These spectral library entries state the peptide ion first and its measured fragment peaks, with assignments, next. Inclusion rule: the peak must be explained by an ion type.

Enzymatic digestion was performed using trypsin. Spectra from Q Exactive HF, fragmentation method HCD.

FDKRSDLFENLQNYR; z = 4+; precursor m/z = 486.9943
452.224 (int. 100) y3
580.282 (int. 82) y4
563.255 (int. 60) y4-NH3
626.799 (int. 40) b10++
175.118 (int. 37) y1
505.257 (int. 37) b8++
338.180 (int. 25) y2
569.778 (int. 25) b9++
431.723 (int. 20) b7++
862.441 (int. 20) b7
435.195 (int. 18) y3-NH3
136.075 (int. 17) immonium Y
749.354 (int. 16) b6
375.182 (int. 12) b6++
562.271 (int. 11) y4-H2O
496.252 (int. 10) b8-H2O++
1009.505 (int. 9) b8
617.798 (int. 9) b10-H2O++
1138.546 (int. 9) b9
249.123 (int. 9) internal FE-CO
158.092 (int. 8) y1-NH3
560.773 (int. 8) b9-H2O++
277.118 (int. 7) internal FE
991.488 (int. 7) b8-H2O
321.156 (int. 7) y2-NH3
228.133 (int. 6) internal NL
693.369 (int. 4) y5
391.160 (int. 4) internal FEN
233.164 (int. 4) internal LF-CO
235.109 (int. 4) a2
844.435 (int. 4) b7-H2O
261.158 (int. 4) internal LF
How sure: confident

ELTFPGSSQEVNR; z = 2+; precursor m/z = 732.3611
973.469 (int. 100) y9
487.238 (int. 39) y9++
326.171 (int. 24) b3-H2O
120.081 (int. 19) immonium F
215.139 (int. 17) a2
243.134 (int. 14) b2
876.417 (int. 11) y8
344.183 (int. 10) b3
1120.535 (int. 9) y10
225.123 (int. 8) b2-H2O
1221.583 (int. 8) y11
560.773 (int. 8) y10++
819.395 (int. 7) b8
102.055 (int. 3) a1
473.239 (int. 3) b4-H2O
175.119 (int. 3) y1
956.446 (int. 3) y9-NH3
478.228 (int. 2) y9-H2O++
How sure: confident